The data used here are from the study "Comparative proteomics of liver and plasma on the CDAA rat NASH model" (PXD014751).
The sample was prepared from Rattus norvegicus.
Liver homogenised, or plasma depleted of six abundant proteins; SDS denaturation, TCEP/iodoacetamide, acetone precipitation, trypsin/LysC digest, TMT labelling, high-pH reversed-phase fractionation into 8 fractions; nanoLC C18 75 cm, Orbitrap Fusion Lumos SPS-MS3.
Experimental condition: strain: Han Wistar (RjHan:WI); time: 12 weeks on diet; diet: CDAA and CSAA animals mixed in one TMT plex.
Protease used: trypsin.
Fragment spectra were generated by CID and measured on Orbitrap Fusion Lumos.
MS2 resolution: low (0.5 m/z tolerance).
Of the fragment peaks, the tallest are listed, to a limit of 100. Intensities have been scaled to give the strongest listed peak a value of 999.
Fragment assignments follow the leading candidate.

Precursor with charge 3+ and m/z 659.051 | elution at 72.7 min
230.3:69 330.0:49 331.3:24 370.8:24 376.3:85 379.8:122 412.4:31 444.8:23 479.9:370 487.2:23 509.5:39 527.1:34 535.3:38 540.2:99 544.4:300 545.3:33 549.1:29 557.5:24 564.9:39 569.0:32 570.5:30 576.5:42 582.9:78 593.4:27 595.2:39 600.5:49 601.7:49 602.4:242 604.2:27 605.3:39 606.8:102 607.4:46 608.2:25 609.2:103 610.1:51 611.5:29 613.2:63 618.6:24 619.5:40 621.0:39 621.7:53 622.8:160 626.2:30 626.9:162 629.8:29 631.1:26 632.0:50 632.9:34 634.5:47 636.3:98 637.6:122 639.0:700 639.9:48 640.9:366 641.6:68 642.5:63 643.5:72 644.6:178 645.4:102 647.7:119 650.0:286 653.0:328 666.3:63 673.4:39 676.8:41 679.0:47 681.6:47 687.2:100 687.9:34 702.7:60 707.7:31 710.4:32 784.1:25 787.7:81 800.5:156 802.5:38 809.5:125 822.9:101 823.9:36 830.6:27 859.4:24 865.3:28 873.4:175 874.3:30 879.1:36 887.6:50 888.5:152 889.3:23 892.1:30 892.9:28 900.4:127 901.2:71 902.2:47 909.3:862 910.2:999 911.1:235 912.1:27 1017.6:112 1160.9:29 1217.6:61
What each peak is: y1 at 376.3, y3 at 602.4, y4(2+) at 379.8, y5 at 887.6, y6(2+) at 479.9, y7(2+) at 544.4, y9(2+) at 787.7, y10(2+) at 822.9, b1 at 331.3, b4 at 888.5, b5 at 1017.6, b7 at 1217.6, b8(2+) at 687.2, b10(2+) at 800.5, y8(2+) or b7(2+) at 609.2, precursor-H2O(3+) at 653.0
ID: (+229.16)-TAK(+229.16)EEAERPEK(+229.16) (confident, 99%)
Elemental formula: C77[13C]12H150N19[15N]3O27; Theoretical neutral mass: 1974.1354 Da; Share of listed intensity explained: 24%; Backbone bonds with an ion: 8 of 10; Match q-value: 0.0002; Source protein: Glucosidase 2 subunit beta (Prkcsh, F7EM53); Protein's organism: Rattus norvegicus; Observed mass: 1974.131 Da